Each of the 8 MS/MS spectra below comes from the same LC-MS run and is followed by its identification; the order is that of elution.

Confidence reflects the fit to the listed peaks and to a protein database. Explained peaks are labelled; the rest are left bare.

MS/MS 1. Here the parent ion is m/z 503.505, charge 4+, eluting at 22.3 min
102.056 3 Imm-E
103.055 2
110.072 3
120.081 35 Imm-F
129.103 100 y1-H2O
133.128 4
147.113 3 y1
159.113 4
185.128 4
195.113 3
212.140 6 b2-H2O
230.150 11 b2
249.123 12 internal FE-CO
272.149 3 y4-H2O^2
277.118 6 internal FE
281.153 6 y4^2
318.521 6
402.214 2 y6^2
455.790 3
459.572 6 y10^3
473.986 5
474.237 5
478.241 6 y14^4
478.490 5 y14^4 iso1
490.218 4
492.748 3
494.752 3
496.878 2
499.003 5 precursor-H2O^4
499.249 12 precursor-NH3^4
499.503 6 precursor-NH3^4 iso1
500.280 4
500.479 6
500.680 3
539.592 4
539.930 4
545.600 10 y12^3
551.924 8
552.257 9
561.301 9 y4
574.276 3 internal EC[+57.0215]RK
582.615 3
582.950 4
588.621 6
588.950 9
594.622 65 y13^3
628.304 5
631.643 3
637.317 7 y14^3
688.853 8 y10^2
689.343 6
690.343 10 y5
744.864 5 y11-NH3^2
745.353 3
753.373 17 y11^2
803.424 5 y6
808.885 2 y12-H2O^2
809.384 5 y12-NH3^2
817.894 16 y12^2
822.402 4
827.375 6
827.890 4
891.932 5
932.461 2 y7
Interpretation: TKFEEC[+57.0215]RKEIEEREK - almost certain, 99%
Molecular formula: C84H139N25O30S | Backbone bonds with an ion: 10 of 14 | Order not fixed by the main ion series: C6-K8, E12-E14

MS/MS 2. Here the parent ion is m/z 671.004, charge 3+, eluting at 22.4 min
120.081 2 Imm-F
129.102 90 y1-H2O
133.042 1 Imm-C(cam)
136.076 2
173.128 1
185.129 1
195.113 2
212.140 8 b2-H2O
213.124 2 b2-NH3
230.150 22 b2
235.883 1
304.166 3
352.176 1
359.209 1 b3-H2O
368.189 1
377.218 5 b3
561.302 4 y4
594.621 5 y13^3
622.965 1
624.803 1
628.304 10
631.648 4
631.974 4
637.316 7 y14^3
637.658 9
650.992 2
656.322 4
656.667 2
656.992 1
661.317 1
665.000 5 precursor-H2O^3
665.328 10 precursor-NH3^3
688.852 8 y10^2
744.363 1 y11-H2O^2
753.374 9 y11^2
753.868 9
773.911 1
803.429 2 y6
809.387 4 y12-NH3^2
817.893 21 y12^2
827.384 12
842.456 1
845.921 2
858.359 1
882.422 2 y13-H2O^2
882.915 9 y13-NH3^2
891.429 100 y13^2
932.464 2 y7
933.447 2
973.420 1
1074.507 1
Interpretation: TKFEEC[+57.0215]RKEIEEREK - almost certain, 99%
Molecular formula: C84H139N25O30S | Backbone bonds with an ion: 8 of 14 | Order not fixed by the main ion series: C6-K8, I10-E11, E12-K15

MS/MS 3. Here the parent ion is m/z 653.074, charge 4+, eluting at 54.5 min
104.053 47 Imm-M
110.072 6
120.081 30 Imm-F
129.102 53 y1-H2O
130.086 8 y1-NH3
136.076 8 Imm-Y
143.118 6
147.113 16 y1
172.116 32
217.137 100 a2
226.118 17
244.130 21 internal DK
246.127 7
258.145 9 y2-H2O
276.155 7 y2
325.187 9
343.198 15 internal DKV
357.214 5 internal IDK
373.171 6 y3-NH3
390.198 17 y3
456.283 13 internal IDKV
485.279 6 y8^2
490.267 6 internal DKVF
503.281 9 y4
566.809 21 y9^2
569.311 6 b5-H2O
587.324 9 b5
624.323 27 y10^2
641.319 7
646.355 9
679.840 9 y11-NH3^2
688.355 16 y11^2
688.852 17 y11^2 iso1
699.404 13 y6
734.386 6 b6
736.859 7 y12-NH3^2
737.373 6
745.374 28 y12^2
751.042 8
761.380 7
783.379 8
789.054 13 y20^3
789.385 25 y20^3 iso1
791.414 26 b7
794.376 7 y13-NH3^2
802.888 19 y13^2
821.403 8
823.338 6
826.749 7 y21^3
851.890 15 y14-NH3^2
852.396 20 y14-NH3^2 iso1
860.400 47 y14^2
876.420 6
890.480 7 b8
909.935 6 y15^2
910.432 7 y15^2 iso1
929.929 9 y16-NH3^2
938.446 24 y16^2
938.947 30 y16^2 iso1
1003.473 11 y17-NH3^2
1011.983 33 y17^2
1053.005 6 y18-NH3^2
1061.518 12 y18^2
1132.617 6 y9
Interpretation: MIDKVFGVDDNQDYNRPVINEK - almost certain, 99%
Molecular formula: C113H177N31O38S | Backbone bonds with an ion: 18 of 21 | Order not fixed by the main ion series: D3-K4, N15-R16, P17-V18

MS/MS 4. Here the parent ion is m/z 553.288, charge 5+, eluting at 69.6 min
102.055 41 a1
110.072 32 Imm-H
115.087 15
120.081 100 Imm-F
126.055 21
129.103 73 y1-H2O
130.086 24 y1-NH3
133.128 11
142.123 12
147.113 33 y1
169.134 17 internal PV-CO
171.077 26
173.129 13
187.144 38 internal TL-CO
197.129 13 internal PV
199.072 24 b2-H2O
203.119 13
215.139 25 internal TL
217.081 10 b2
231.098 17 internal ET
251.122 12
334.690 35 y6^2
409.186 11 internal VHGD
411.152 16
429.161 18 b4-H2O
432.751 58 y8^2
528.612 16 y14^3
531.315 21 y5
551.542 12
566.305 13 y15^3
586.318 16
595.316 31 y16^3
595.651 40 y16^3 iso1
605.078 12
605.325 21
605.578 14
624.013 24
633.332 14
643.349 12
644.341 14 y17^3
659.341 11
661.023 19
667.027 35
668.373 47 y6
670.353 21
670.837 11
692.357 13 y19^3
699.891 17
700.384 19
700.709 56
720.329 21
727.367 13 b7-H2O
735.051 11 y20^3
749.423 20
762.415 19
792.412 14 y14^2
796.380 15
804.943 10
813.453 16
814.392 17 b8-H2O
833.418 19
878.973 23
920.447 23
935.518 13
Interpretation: ESETLKGSFSLSVRDFDPVHGDVIK - highly likely, 90%
Molecular formula: C122H192N32O41 | Backbone bonds with an ion: 11 of 24 | Order not fixed by the main ion series: E1-S2, E3-L5, G7-S8, S12-D17, P18-V19, G21-I24

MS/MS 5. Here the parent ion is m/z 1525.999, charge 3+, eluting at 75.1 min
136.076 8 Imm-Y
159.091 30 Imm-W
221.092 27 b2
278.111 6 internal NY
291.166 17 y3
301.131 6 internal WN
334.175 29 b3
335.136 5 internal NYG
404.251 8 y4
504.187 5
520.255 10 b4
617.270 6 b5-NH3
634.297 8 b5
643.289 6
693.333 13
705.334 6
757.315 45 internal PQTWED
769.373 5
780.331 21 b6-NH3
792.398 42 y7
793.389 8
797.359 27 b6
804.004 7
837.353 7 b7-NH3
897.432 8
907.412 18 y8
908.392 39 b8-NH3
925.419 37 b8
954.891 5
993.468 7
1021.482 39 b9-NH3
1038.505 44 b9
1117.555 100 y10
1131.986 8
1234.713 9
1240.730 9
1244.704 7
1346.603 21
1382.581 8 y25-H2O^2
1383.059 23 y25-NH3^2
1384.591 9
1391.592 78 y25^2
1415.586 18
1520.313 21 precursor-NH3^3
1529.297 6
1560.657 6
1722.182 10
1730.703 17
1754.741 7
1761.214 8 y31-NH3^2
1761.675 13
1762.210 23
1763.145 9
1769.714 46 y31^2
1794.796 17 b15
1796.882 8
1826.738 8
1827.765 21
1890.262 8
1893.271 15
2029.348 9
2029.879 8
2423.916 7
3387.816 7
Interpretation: GYIWNYGAIPQTWEDPGHNDKHTGC[+57.0215]C[+57.0215]GDNDPIDVC[+57.0215]EIGSK - highly likely, 90%
Molecular formula: C196H283N55O67S3 | Backbone bonds with an ion: 13 of 39 | Order not fixed by the main ion series: G1-Y2, G7-A8, P10-D15, P16-D30, P31-I32, V34-E36, G38-K40

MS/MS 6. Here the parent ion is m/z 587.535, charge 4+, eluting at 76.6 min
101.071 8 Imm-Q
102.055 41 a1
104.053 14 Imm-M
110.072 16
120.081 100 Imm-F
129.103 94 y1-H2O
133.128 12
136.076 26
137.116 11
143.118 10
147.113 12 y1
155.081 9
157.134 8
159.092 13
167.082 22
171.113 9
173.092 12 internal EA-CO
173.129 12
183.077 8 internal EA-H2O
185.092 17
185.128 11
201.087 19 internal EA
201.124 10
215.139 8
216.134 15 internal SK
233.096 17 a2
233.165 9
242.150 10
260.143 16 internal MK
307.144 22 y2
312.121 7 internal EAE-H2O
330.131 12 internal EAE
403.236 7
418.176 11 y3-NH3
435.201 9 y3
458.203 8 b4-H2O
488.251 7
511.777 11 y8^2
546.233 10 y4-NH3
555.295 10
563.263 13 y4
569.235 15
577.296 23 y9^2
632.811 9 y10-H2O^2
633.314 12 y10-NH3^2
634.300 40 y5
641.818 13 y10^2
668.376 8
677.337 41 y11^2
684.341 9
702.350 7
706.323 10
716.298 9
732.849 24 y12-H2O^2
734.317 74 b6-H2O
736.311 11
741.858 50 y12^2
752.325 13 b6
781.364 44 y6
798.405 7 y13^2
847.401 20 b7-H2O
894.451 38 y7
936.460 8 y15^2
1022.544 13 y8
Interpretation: EMSKEFIEAEMKLFAQQC[+57.0215]K - almost certain, 99%
Molecular formula: C102H163N25O32S3 | Backbone bonds with an ion: 14 of 18 | Order not fixed by the main ion series: E1-K4, E5-F6

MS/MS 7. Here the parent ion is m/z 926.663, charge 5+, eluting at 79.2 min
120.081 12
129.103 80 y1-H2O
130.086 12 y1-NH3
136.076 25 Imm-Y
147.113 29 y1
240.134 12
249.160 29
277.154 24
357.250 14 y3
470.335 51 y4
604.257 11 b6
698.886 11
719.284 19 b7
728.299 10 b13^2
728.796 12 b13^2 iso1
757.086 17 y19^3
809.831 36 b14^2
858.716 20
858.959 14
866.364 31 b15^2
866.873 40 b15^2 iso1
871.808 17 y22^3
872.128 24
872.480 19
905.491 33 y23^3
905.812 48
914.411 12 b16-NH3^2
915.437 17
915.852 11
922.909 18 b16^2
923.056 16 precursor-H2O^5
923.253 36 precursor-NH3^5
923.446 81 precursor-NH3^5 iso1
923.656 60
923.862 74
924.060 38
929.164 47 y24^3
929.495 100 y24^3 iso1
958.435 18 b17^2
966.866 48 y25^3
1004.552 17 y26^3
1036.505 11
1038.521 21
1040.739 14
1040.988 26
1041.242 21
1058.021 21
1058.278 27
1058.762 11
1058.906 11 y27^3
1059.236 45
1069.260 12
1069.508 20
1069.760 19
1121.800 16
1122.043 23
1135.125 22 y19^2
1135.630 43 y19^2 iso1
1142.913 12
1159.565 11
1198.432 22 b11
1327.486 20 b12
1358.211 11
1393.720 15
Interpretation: GSEKSDDNSYDEKYLIATSEQPIAALHRDEWLRPEDLPIK - highly likely, 90%
Molecular formula: C203H314N54O70 | Backbone bonds with an ion: 14 of 39 | Order not fixed by the main ion series: G1-D6, N8-D11, S19-Q21, P22-D36, P38-I39

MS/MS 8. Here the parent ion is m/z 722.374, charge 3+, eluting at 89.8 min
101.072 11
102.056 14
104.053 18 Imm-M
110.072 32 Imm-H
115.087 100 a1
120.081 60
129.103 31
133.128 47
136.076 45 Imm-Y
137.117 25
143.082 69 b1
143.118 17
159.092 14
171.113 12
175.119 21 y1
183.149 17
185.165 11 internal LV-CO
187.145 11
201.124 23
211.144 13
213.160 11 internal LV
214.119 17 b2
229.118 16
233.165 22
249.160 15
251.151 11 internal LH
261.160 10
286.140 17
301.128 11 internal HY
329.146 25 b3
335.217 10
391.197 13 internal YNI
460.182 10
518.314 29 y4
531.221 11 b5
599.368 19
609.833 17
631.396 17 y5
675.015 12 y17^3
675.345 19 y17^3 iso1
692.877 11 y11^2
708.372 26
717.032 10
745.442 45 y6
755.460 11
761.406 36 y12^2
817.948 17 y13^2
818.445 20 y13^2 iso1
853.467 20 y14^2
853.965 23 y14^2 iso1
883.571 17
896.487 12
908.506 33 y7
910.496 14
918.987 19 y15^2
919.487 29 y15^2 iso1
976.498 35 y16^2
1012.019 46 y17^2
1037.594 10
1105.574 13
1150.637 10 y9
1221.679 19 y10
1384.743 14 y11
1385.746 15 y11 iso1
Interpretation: [+43.0058]-VADMALHYANKYNIMLVR - almost certain, 99%
Molecular formula: C96H153N27O26S2 | Backbone bonds with an ion: 14 of 17 | Order not fixed by the main ion series: N10-K11, M15-V17

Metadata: The sample was prepared from Homo sapiens. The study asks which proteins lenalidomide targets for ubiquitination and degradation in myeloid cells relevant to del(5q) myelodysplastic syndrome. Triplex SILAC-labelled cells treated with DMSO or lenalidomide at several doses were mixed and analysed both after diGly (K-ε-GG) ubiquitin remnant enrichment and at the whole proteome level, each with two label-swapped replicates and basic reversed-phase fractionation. Conditions of this sample: extract: whole proteome; method: triplex SILAC (light/medium/heavy), basic reversed-phase fractionation, Q Exactive; silac mix: light DMSO, medium lenalidomide 1 uM, heavy lenalidomide 10 uM; fraction: 10. The protein sample was treated with trypsin for digestion. Fragmentation technique: HCD.